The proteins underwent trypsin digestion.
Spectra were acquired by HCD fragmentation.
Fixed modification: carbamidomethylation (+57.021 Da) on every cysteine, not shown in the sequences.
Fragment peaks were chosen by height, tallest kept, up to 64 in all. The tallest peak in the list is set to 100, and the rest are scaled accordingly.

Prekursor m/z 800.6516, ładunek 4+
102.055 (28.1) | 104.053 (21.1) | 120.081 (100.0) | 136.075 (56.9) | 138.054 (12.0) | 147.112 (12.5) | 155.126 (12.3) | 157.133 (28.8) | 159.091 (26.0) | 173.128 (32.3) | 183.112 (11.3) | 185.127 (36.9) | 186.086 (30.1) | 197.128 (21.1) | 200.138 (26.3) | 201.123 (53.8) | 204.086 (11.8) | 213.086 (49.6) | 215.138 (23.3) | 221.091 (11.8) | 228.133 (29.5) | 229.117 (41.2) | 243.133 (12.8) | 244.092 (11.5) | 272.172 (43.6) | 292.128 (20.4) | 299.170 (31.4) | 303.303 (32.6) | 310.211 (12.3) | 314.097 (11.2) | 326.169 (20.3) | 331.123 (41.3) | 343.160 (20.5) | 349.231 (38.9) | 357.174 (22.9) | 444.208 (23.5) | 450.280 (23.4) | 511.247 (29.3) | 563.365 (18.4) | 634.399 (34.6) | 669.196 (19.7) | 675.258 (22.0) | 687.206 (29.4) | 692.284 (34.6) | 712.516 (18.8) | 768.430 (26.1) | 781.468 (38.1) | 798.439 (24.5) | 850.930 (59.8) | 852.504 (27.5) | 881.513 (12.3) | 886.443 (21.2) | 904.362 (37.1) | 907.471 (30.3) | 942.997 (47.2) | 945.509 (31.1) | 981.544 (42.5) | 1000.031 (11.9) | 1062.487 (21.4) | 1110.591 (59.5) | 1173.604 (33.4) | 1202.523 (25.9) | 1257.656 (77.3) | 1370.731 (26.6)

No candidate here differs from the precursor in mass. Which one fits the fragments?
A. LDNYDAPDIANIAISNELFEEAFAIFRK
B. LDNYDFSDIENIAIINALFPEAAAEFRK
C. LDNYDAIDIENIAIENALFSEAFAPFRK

Answer: A

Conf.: near certain, 99%
Peak labels: immonium F at 120.081; y10 at 1257.656; y14(2+) at 850.930; y9 at 1110.591; immonium Y at 136.075; a2 at 201.123; internal PD at 213.086; y16(2+) at 942.997; y8 at 981.544; internal SNE at 331.123; b2 at 229.117; y6 at 781.468; b8 at 904.362; internal IA at 185.127; b6 at 692.284; y5 at 634.399; internal IAN at 299.170; y15(2+) at 907.471; internal AN at 186.086; internal NI at 228.133; internal PDIAN at 511.247; internal IA-28 at 157.133; immonium E at 102.055; y7 at 852.504; y11 at 1370.731; internal NI-28 at 200.138; b11 at 1202.523; internal ISNE at 444.208; y3 at 450.280; internal EL-28 at 215.138; internal NEL at 357.174; b6-17 at 675.258; b3 at 343.160; internal PDI at 326.169; y4 at 563.365; internal EL at 243.133; y1 at 147.112; internal NE at 244.092